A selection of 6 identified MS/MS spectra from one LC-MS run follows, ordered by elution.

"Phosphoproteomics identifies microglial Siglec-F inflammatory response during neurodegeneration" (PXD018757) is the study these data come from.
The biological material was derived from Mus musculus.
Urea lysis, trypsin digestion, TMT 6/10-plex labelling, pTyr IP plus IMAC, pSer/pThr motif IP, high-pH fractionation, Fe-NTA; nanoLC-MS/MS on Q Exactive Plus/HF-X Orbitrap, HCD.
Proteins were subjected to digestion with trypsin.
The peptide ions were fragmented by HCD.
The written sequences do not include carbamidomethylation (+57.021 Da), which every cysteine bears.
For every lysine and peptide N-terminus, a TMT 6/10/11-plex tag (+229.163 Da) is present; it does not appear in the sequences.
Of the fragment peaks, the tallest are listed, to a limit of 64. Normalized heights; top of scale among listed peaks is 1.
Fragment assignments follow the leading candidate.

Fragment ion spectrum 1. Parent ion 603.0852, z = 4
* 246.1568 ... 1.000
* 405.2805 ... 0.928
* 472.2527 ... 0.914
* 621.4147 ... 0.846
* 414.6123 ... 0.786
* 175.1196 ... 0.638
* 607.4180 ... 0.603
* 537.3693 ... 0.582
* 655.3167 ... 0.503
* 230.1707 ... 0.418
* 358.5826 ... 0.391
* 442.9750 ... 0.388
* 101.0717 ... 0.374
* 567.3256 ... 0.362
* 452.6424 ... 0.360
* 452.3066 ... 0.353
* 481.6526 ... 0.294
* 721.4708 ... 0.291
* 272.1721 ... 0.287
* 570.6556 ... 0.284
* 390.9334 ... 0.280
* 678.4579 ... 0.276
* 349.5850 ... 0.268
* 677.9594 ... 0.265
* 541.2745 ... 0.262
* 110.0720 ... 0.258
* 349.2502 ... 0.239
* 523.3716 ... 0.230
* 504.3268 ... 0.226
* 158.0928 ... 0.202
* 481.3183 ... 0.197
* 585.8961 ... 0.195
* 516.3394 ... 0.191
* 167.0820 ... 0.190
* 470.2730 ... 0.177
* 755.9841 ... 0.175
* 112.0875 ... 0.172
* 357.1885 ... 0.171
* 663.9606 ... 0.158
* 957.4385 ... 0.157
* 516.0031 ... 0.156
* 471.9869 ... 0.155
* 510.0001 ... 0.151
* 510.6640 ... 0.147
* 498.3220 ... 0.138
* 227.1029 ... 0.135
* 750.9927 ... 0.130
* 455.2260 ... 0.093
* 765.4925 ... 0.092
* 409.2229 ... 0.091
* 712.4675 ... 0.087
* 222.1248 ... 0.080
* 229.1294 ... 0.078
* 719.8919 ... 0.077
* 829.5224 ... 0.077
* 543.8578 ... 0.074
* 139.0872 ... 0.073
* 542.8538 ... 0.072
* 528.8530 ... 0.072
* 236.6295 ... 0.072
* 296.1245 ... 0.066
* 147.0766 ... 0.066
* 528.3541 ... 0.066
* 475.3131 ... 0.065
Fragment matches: y1 +R (175.12); y2 +A (246.16); y4 +PE (472.25); y4++ (236.63); b3++ +KKE (537.37); b3+++ (358.58); b4++ +P (585.90); b4+++ (390.93); b5++ +A (621.41); b5+++ (414.61); b6++ +I (677.96); b6+++ (452.31); b7++ +S (721.47); b7+++ (481.32); y1-NH3 (158.09); y2-NH3 (229.13); y3-H2O (357.19); y4-NH3 (455.23); y5-H3PO4 (541.27); y6-H3PO4 (655.32); y9-H3PO4 (957.44); b3-NH3++ (528.85); b7-H2O++ (712.47); b8-H2O++ (755.98); internal EP (227.10); immonium Q (101.07); immonium R-NH3 (112.09); cleaved tag (230.17); b6+++ M+1 (452.64); b7+++ M+1 (481.65); b6++ M+1 (678.46)
Top candidate: KKEPAISSQNS[Phospho]PEAR (near certain)
Mods: phosphorylation on S11 | Precursor neutral mass: 2408.312 Da

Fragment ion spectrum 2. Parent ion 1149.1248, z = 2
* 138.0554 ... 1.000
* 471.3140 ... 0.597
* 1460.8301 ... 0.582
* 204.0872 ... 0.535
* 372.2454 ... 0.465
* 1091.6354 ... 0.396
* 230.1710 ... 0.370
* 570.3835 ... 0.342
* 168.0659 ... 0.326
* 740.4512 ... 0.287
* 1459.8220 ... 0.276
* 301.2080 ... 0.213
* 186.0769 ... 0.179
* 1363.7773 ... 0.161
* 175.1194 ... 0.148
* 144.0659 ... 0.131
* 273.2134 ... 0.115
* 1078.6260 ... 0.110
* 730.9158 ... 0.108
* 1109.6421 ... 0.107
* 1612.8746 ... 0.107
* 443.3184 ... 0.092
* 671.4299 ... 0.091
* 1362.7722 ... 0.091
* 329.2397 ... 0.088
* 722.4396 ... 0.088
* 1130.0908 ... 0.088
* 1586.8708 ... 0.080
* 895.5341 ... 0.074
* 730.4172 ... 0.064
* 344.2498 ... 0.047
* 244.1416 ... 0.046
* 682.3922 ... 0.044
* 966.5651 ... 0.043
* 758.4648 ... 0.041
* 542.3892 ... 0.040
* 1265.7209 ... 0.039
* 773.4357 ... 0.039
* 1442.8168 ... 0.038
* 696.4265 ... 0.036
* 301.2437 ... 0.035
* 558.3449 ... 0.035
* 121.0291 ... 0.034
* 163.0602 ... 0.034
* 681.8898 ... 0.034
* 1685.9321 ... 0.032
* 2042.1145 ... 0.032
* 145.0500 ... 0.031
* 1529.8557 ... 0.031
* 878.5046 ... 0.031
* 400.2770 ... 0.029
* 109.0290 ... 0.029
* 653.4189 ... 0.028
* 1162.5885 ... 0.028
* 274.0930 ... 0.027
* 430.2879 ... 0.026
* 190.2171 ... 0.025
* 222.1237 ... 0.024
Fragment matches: y1 +R (175.12); y5 (895.53); y6 +A (966.57); y9 +PTT (1265.72); y10 +P (1362.77); y10++ (681.89); y11 +P (1459.82); y11++ (730.42); b1 +A (301.21); b2 +A (372.25); b3 +V (471.31); b4 +V (570.38); b5 +T (671.43); y5-NH3 (878.50); b5-H2O (653.42); b6-H3PO4 (740.45); a1 (273.21); a2 (344.25); a3 (443.32); a4 (542.39); cleaved tag (230.17); y10++ M+1 (682.39); y11++ M+1 (730.92)
Top candidate: AAVVTS[Phospho]PPPTTAPHKER (near certain)
Mods: phosphorylation on S6 | Precursor neutral mass: 2296.235 Da

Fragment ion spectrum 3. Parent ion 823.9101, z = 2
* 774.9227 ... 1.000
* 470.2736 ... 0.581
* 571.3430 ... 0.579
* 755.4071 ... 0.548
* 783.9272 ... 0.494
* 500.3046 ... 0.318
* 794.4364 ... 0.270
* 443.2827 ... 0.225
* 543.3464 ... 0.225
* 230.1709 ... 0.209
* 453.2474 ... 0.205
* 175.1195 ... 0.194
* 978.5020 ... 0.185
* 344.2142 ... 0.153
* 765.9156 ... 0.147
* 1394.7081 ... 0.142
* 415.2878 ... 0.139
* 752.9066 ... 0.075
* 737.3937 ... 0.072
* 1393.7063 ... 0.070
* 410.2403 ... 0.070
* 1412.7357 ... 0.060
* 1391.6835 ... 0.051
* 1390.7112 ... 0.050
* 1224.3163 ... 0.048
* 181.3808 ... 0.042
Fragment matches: y1 +R (175.12); y4 +PPT (470.27); y7 +PST (755.41); b2 +GG (344.21); b3 +V (443.28); b4 +G (500.30); b5 +A (571.34); y4-NH3 (453.25); y7-H2O (737.39); b8-H3PO4 (794.44); a3 (415.29); a5 (543.35); precursor-H3PO4++ (774.92); cleaved tag (230.17)
Top candidate: GGVGAPGS[Phospho]PSTPPTR (near certain)
Mods: phosphorylation on S8 | Precursor neutral mass: 1645.806 Da

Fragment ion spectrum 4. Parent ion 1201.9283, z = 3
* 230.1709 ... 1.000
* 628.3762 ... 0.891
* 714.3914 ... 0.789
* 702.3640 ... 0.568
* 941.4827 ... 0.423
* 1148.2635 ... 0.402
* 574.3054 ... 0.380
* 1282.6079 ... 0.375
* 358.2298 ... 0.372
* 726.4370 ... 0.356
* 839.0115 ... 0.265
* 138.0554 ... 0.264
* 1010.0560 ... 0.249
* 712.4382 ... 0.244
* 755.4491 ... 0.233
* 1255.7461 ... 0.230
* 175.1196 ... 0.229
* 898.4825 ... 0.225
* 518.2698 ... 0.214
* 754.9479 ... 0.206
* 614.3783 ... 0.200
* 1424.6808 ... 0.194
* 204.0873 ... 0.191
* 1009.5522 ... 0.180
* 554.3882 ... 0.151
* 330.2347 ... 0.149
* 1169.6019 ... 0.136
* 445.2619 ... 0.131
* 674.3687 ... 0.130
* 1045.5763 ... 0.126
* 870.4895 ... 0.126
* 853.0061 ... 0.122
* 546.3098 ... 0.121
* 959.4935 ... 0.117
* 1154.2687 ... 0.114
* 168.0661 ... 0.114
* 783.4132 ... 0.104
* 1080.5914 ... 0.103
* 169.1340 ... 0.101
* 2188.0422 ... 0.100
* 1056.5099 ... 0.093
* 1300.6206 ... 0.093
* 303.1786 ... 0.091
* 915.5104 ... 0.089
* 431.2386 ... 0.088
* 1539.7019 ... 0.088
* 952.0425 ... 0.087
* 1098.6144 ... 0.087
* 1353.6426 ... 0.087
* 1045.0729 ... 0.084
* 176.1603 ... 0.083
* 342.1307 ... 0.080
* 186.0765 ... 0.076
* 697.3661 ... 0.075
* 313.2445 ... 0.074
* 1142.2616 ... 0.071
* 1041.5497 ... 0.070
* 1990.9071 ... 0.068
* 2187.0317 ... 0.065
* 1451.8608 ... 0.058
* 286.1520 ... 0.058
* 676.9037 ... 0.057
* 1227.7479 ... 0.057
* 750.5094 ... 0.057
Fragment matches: y1 +R (175.12); y2 +Q (303.18); y3 +Q (431.24); y4 +S (518.27); y6 +PV (714.39); y23++ (1353.64); b1 +Q (358.23); b2 +S (445.26); b3 +E (574.31); b4 +Q (702.36); b6 +PV (898.48); b7 +K (1255.75); b7++ (628.38); b8++ +P (676.90); b9 +V (1451.86); b9++ (726.44); b10++ +G (754.95); b12++ +PV (853.01); b15++ +M[Oxidation]DD (1041.55); y2-NH3 (286.15); y6-NH3 (697.37); y7-H3PO4 (783.41); y9-H3PO4 (941.48); y10-H3PO4 (1056.51); y12-H3PO4 (1282.61); y14-H3PO4 (1424.68); y15-H3PO4 (1539.70); a1 (330.23); a3 (546.31); a4 (674.37); a6 (870.49); a7 (1227.75); internal PED (342.13); internal PVK (554.39); internal PVKPV (750.51); cleaved tag (230.17); b10++ M+1 (755.45)
Top candidate: QSEQPVKPVGPVM[Oxidation]DDAAPEDSAS[Phospho]PVSQQR (very likely)
Mods: oxidation on M13 and phosphorylation on S23 | Precursor neutral mass: 3602.763 Da

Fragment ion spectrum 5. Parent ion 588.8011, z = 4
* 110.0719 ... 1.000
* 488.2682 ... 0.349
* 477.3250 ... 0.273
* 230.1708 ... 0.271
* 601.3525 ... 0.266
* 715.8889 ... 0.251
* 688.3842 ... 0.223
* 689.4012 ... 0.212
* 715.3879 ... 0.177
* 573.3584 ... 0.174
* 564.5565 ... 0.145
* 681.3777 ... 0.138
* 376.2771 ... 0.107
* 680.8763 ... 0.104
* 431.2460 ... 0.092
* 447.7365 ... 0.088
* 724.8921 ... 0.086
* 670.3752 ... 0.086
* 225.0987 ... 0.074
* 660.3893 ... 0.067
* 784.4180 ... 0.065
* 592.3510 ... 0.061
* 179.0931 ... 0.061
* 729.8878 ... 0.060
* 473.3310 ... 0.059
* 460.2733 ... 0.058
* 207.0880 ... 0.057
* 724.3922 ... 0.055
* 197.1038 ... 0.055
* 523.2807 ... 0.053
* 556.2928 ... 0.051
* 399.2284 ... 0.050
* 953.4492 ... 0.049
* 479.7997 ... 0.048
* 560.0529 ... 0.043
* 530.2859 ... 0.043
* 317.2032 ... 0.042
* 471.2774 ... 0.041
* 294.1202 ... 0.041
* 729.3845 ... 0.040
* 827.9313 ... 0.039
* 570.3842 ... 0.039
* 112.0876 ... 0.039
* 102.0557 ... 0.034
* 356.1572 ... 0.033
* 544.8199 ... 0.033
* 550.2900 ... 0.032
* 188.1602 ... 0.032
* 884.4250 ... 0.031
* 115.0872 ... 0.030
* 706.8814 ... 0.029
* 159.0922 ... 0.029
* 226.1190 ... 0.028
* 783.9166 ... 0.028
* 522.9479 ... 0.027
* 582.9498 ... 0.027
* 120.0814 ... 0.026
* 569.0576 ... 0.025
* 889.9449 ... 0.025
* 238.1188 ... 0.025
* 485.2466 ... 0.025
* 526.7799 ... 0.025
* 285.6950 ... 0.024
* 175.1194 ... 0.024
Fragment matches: y1 +K (376.28); y2 +T (477.33); y3 +D (592.35); y4 +P (689.40); y6++ +RI (479.80); y9++ +WSE (680.88); b1 +S (317.20); b2 +N (431.25); b3 +G (488.27); b4 +L (601.35); b5 +S (688.38); y10-H3PO4++ (715.39); y11-H3PO4++ (783.92); b5-H2O (670.38); b7-H3PO4++ (447.74); a3 (460.27); a4 (573.36); a5 (660.39); internal SH-CO (197.10); internal SH-H2O (207.09); internal SH (225.10); immonium E (102.06); immonium H (110.07); immonium R-NH3 (112.09); immonium W (159.09); cleaved tag (230.17); y9++ M+1 (681.38); y10-H3PO4++ M+1 (715.89)
Top candidate: SNGLSHS[Phospho]WSERIPDTK (very likely)
Mods: phosphorylation on S7 | Precursor neutral mass: 2351.175 Da

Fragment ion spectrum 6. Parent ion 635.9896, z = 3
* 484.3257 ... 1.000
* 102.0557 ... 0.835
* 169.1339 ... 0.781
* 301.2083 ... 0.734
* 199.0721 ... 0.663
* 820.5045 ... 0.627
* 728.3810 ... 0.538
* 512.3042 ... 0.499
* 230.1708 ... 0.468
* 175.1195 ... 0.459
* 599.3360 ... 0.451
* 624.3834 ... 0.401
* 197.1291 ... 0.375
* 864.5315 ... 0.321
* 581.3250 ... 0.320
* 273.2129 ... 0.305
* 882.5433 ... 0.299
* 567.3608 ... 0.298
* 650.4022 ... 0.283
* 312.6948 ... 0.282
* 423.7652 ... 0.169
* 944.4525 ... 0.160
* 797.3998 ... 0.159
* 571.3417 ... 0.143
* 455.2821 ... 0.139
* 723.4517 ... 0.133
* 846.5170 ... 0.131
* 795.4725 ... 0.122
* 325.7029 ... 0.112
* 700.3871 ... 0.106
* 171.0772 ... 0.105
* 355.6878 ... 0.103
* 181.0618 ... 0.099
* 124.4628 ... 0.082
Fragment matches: y1 +R (175.12); y4 +PVL (484.33); b1 +A (301.21); b3 +PG (455.28); b4 +G (512.30); b5 +S (599.34); b6 +E (728.38); b8 +SE (944.45); y5-H3PO4 (567.36); y8-H3PO4 (864.53); b5-H2O (581.33); b7-H2O (797.40); a1 (273.21); a5 (571.34); a6 (700.39); internal PV-CO (169.13); internal PV (197.13); immonium E (102.06); cleaved tag (230.17)
Top candidate: APGGSESEPVTT[Phospho]PVLR (very likely)
Mods: phosphorylation on T12 | Precursor neutral mass: 1904.947 Da